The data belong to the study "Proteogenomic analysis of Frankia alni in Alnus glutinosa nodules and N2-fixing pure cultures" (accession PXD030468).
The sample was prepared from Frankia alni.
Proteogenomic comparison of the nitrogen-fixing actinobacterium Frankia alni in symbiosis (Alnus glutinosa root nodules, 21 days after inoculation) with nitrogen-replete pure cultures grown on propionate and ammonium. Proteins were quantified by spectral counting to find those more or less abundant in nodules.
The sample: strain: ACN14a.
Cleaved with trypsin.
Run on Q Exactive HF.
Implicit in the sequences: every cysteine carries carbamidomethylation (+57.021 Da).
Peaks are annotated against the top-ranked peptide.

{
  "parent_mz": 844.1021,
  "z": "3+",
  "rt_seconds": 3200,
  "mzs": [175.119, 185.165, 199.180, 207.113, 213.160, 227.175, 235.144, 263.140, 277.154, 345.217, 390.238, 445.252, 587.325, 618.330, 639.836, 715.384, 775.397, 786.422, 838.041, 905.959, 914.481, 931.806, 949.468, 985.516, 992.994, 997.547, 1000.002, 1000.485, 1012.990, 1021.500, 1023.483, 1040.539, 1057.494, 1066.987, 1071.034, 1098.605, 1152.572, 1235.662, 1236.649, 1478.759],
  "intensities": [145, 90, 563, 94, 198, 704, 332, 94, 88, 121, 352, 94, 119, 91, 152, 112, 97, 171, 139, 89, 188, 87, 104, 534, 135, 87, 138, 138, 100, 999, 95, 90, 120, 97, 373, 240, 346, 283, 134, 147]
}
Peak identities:
175.119	y1
445.252	y4
587.325	y6
715.384	y7
786.422	y8
914.481	y9
985.516	y10
1098.605	y11
1235.662	y12
618.330	y12++
1478.759	y14
775.397	y15++
905.959	y17++
949.468	y18++
992.994	y19++
1021.500	y20++
1071.034	y21++
1152.572	y22++
227.175	b2
390.238	b3
1012.990	y20-NH3++
199.180	a2
235.144	internal-YV-CO
263.140	internal-YV
277.154	internal-LY
Match: ILYVGSSNFAGWHIAQAQAAAAQR
Reliability: 0.99
Also possible: none in contention
Elemental formula: C114H172N34O32
Monoisotopic mass: 2529.2877 Da
Share of listed intensity explained: 78%
Bond coverage: 17 of 23
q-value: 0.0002
Order not fixed by the main ion series: N8-F9, G11-W12, A21-Q23